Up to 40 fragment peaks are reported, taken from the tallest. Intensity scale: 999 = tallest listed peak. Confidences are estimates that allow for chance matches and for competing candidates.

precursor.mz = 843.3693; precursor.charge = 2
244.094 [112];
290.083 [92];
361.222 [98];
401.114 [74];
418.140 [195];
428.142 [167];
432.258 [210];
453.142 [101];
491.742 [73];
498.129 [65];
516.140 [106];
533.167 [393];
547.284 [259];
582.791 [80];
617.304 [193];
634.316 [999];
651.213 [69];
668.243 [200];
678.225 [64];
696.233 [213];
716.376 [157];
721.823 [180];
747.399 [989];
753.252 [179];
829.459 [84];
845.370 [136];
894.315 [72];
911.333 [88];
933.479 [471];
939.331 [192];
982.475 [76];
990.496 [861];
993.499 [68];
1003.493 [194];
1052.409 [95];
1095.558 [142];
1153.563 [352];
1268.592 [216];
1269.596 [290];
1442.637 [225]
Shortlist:
  DQC[Propionamide]DYGWLSDASVR: 99%
Modifications: propionamide on C3
Theoretical neutral mass: 1684.7151 Da
Matched intensity: 80%
Bond coverage: 10 of 13
Species: Homo sapiens
Measured neutral mass: 1684.724 Da
Order taken from the database: D1-Q2, S12-R14
Matched peaks: [(244.094, "b(2)"), (290.083, "int C[Propionamide]D"), (361.222, "y(3)"), (401.114, "b(3)-NH3"), (418.140, "b(3)"), (432.258, "y(4)"), (453.142, "int C[Propionamide]DY"), (516.140, "b(4)-NH3"), (533.167, "b(4)"), (547.284, "y(5)"), (634.316, "y(6)"), (678.225, "b(5)-H2O"), (696.233, "b(5)"), (721.823, "y(12)^2"), (747.399, "y(7)"), (753.252, "b(6)"), (911.333, "a(7)"), (933.479, "y(8)"), (939.331, "b(7)"), (990.496, "y(9)"), (1052.409, "b(8)"), (1153.563, "y(10)"), (1268.592, "y(11)"), (1269.596, "y(11) isotope"), (1442.637, "y(12)")]

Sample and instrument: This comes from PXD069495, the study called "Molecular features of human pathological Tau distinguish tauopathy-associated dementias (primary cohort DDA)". Organism of origin: Homo sapiens. Experimental condition: material: cerebral cortex; clinical group: Alzheimer disease; extract: sarkosyl-insoluble fraction. Protein cleavage by trypsin. The mass spectrometer was timsTOF Pro.